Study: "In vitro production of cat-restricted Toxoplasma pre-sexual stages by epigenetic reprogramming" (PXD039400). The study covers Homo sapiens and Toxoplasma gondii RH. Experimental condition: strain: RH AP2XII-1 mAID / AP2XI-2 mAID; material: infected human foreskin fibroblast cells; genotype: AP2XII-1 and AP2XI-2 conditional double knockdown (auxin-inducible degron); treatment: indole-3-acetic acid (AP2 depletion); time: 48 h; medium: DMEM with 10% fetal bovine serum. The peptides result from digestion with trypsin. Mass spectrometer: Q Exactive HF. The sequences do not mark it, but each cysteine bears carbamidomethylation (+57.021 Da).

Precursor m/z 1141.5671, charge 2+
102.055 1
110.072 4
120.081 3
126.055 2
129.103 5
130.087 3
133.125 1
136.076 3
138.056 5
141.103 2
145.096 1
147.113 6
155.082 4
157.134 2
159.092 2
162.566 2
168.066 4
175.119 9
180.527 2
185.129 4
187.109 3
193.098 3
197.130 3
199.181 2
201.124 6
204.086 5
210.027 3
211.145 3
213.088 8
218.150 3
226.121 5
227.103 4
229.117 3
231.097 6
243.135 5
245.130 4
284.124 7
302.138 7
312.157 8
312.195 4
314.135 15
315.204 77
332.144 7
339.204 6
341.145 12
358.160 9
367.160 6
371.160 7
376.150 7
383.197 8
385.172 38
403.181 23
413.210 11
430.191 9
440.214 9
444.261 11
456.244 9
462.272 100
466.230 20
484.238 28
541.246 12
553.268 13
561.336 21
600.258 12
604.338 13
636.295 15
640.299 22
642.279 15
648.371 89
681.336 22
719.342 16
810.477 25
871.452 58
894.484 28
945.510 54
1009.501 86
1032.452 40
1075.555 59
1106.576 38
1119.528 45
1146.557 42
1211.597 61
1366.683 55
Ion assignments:
147.113,y1 +K
218.150,y2 +A
315.204,y3 +P
462.272,y4 +F
561.336,y5 +V
648.371,y6 +S
894.484,y8 +M[Oxidation]V
1009.501,y9 +D
302.138,b3 +ATE
403.181,b4 +T
129.103,y1-H2O
130.087,y1-NH3
201.124,y2-NH3
444.261,y4-H2O
945.510,y9-CH4SO
155.082,b2-H2O
284.124,b3-H2O
385.172,b4-H2O
484.238,b5-H2O
145.096,a2
314.135,int TET-H2O
332.144,int TET
102.055,imm. E
120.081,imm. F
Suggested sequence: ATETVSSLQENIDM[Oxidation]VSVFPAK (very high, 99%)
Mods: oxidation on M14
Elemental formula: C98H160N24O36S
Precursor mass error: +2.1 ppm
Share of listed intensity explained: 44%
Backbone bonds with an ion: 10 of 20
Taxon: Toxoplasma gondii
Precursor neutral mass: 2281.120 Da